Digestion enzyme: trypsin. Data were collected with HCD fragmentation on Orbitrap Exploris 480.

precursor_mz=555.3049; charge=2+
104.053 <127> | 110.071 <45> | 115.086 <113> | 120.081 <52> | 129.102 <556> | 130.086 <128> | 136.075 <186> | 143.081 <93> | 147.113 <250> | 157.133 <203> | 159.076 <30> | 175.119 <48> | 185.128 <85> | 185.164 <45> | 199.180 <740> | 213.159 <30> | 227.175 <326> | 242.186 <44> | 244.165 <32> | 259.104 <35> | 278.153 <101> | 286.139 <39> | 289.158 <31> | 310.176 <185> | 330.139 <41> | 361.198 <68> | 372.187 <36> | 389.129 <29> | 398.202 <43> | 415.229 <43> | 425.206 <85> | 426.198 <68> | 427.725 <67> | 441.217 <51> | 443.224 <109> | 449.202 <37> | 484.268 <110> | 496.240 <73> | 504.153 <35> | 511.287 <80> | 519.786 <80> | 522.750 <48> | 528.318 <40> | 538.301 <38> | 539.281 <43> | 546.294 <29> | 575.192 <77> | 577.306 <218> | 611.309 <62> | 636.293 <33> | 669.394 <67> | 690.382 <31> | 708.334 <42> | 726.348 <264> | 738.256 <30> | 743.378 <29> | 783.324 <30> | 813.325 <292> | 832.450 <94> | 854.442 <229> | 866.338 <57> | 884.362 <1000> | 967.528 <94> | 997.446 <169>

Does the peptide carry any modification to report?
No reportable modification.

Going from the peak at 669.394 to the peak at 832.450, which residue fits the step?
Between the peaks lies a gap of 163.056, matching tyrosine (Y), for which the residue mass is 163.063.

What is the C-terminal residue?
Residue: lysine (K).

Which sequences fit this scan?
AALKDGLYMK
Est. probability: 99%
Runners-up: none

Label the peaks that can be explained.
104.053 -> imm(M) | 115.086 -> a2 | 129.102 -> y1-H2O | 130.086 -> y1-NH3 | 136.075 -> imm(Y) | 143.081 -> b2 | 147.113 -> y1 | 278.153 -> y2 | 286.139 -> DGL internal | 427.725 -> y7^2+ | 441.217 -> y3 | 449.202 -> DGLY internal | 484.268 -> y8^2+ | 519.786 -> y9^2+ | 538.301 -> b6-H2O | 539.281 -> b6-NH3 | 546.294 -> prec-H2O^2+ | 669.394 -> b7 | 708.334 -> y6-H2O | 726.348 -> y6 | 832.450 -> b8 | 854.442 -> y7 | 967.528 -> y8
Looks chimeric with: LLASDDADYK (2+, m/z 555.77): 227.175 -> b2 | 310.176 -> y2 | 496.240 -> y4 | 813.325 -> y7 | 884.362 -> y8 | 997.446 -> y9